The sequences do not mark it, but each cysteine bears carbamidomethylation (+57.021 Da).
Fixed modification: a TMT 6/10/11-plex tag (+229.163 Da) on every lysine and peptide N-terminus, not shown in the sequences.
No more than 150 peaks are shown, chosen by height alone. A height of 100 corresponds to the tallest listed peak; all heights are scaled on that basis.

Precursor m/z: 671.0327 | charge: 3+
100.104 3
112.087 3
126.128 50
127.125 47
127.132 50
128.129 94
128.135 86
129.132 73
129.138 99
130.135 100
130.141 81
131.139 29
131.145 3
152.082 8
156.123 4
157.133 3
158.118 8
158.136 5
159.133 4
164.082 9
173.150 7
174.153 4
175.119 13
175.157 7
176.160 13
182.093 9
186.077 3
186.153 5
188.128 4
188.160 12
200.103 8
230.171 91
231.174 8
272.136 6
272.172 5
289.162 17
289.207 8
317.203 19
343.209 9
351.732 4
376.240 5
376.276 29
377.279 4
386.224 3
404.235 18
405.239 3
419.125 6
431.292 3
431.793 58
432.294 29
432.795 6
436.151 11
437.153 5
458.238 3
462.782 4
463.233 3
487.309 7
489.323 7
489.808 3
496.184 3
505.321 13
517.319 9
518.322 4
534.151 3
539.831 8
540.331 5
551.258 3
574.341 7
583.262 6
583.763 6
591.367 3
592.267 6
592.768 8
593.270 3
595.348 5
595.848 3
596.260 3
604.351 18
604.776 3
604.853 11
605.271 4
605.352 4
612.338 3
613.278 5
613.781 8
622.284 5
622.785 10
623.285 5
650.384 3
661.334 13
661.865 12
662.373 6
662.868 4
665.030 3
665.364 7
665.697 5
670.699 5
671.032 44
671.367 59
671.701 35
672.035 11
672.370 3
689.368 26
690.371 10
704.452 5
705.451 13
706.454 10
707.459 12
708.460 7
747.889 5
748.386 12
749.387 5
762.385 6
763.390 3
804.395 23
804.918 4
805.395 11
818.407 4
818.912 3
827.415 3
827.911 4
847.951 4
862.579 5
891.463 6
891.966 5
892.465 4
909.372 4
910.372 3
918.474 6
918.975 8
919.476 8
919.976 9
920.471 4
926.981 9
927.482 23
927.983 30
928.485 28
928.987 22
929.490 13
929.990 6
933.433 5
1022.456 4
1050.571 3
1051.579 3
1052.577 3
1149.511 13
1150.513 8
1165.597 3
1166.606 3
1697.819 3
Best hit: SSLGN(deam)DETDKEK
Reliability: 0.99
Elemental formula: C76[13C]12H146N17[15N]3O32 | Theoretical neutral mass: 2010.0726 Da | Matched intensity: 69% | Protein match: Protein cordon-bleu (Cobl, Q5NBX1) | Location: 234-245 | Organism: Mus musculus | Measured neutral mass: 2010.076 Da | Residues the ladder does not order: T8-D9
What each peak is:
ion	m/z
reporter ion	126.128
reporter ion	127.125
reporter ion	127.132
reporter ion	128.129
reporter ion	128.135
reporter ion	129.132
reporter ion	129.138
reporter ion	130.135
reporter ion	130.141
reporter ion	131.139
reporter ion	131.145
cleaved tag	230.171
cleaved tag isotope	231.174
a1	289.207
b1	317.203
a2	376.240
y1	376.276
y1 isotope	377.279
b2-H2O	386.224
b2	404.235
b2 isotope	405.239
y3++	431.793
y3++ isotope	432.294
y3++ 2nd isotope	432.795
y2-H2O	487.309
a3	489.323
y2	505.321
b3	517.319
b3 isotope	518.322
y5++	539.831
y5++ isotope	540.331
b4	574.341
y6-H2O++	595.348
y6-H2O++ isotope	595.848
y6++	604.351
y6++ isotope	604.853
y6++ 2nd isotope	605.352
y7++	661.865
precursor-H2O+++	665.030
precursor-H2O+++ isotope	665.364
precursor-H2O+++ 2nd isotope	665.697
precursor+++	671.032
precursor+++ isotope	671.367
precursor+++ 2nd isotope	671.701
precursor+++ 3rd isotope	672.035
b5	689.368
b5 isotope	690.371
y9++	747.889
b6	804.395
b6 isotope	805.395
b11++	818.407
b11++ isotope	818.912
y11++	847.951
y3	862.579
b7	933.433
b9	1149.511
b9 isotope	1150.513

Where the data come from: Material from Mus musculus was analysed. Proteome profiling of tibialis anterior muscle from wild-type C57BL/6 mice and two dystrophin-deficient Duchenne muscular dystrophy models (mdx and mdx52) at three ages, with three mice per group. Each age was analysed as one TMT10 set containing all three genotypes, then fractionated by peptide isoelectric focusing. Sample conditions: strain: C57BL/6 background; material: tibialis anterior muscle; health: mixed: healthy and Duchenne muscular dystrophy models; time: 80 weeks of age; multiplexed genotypes: wild type, mdx, mdx52 (3 mice each); fraction: IEF fraction 27. Proteins were cut into peptides with trypsin. Mass spectrometer: Q Exactive. Fragmentation method: HCD.